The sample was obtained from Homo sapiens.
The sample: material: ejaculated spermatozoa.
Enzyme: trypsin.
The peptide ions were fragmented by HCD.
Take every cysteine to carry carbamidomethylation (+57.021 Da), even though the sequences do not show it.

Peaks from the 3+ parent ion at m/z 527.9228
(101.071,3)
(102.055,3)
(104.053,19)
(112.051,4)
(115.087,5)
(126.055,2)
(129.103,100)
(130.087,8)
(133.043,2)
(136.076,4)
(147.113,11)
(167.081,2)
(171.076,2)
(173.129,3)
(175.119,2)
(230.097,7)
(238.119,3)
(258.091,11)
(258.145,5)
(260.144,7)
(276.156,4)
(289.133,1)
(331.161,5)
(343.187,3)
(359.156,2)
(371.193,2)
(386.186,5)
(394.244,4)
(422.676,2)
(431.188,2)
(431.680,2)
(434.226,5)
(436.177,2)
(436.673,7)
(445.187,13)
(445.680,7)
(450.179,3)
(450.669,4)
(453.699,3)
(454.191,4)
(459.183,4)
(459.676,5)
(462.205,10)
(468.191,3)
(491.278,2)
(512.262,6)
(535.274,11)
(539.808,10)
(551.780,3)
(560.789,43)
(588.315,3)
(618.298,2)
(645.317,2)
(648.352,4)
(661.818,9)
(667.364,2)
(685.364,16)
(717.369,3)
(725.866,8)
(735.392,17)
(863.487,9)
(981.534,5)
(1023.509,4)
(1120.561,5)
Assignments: imm E (102.055); imm M (104.053); y1-H2O (129.103); y1-NH3 (130.087); imm C(cam) (133.043); y1 (147.113); PC-CO internal (230.097); PC internal (258.091); y2-H2O (258.145); b2 (260.144); y2 (276.156); CK internal (289.133); KSD internal (331.161); PCK internal (386.186); y4 (434.226); b4 (462.205); y9++ (512.262); y5 (535.274); y10-H2O++ (551.780); y10++ (560.789); b11++ (618.298); y6 (648.352); y12++ (661.818); y13++ (725.866); y7 (735.392); y8 (863.487); y9 (1023.509); y10 (1120.561)
Best candidate: MKSDPCKSLTSAEK (near certain, 99%)
Molecular formula: C64H112N18O24S2; Calculated mass: 1580.7538 Da; Mass error: -4.6 ppm; Matched intensity: 69%; Bond coverage: 12 of 13; Source protein: A-kinase anchor protein 4 (AKAP4, Q5JQC9); Location: 482-495; Protein's organism: Homo sapiens; Measured neutral mass: 1580.747 Da; Order taken from the database: S3-D4